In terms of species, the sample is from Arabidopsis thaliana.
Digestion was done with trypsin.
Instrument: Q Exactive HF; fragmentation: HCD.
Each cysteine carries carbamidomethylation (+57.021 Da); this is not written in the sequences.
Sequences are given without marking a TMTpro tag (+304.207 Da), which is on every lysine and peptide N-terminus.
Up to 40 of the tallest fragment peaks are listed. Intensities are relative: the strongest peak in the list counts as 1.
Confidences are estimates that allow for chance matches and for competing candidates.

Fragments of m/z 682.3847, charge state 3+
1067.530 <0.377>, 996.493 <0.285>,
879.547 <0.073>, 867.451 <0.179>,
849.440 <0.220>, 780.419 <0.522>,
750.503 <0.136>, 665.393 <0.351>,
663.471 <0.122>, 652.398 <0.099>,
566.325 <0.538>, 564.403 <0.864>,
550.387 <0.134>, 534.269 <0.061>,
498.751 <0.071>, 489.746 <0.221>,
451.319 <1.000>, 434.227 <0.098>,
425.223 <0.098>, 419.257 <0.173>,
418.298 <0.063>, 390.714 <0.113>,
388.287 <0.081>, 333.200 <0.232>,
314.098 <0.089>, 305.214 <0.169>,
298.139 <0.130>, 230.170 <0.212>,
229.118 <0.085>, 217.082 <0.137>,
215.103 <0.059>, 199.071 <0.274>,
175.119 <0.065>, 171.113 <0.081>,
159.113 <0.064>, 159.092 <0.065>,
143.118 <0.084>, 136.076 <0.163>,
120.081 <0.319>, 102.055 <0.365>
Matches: {"NFVDSEAVESVLK": "secure, 99%"}
Formula: C79[13C]14H151N17[15N]4O29
Calculated mass: 2044.1338 Da
Share of listed intensity explained: 76%
Measured neutral mass: 2044.132 Da
Peaks accounted for: 102.055: imm. E; 120.081: imm. F; 143.118: internal AV-CO; 171.113: internal AV; 199.071: internal SE-H2O; 215.103: internal VD; 217.082: internal SE; 229.118: internal VE; 305.214: intact tag; 419.257: b1; 451.319: y1; 564.403: y2; 566.325: b2; 663.471: y3; 665.393: b3; 750.503: y4; 780.419: b4; 849.440: b5-H2O; 867.451: b5; 879.547: y5; 996.493: b6; 1067.530: b7